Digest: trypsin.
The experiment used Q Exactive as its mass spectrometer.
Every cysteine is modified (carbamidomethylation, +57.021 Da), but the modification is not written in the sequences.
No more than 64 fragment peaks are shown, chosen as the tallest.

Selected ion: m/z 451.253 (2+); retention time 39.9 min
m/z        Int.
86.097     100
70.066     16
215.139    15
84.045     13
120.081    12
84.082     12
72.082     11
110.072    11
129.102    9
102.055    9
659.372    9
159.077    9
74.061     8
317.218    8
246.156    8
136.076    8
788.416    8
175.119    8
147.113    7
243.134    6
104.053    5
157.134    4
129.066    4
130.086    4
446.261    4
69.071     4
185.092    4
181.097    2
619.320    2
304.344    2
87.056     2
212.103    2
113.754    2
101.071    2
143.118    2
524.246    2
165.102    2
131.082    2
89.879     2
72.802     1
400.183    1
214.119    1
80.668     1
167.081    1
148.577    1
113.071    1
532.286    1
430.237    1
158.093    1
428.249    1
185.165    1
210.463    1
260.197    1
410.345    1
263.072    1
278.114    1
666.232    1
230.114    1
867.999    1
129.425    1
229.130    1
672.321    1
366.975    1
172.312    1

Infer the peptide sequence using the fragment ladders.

With m/z 451.253 and charge 2+, the precursor has a neutral mass of 900.491 Da.

Reading from the C-terminal end, the y series starts at water plus a proton (19.018):
y1 147.113: +128.095 = K
y2 260.197: +113.084 = L/I
y3 317.218: +57.021 = G
y4 446.261: +129.043 = E
y6 659.372: +213.111 = perhaps G + R, or N + V (order unknown)
y7 788.416: +129.044 = E
Whole peptide (MH+) minus the last y ion: 113.08 = L/I

Partial sequence: LE<gap 213.111>EGLK. Any L could be I.

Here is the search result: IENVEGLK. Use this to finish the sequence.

213.111: NV, 213.111 by calculation
Whole peptide: calculated 900.492 Da, measured 900.491.

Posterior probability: 99%
Ions assigned: 86.097 (immonium L/I), 215.139 (a2+), 84.045 (immonium E-H2O), 84.082 (immonium K-NH3), 72.082 (immonium V), 129.102 (y1-H2O+), 102.055 (immonium E), 659.372 (y6+), 317.218 (y3+), 788.416 (y7+), 147.113 (y1+), 243.134 (b2+), 130.086 (y1-NH3+), 446.261 (y4+), 87.056 (immonium N), 400.183 (internal NVEG), 214.119 (internal NV), 428.249 (y4-H2O+), 260.197 (y2+)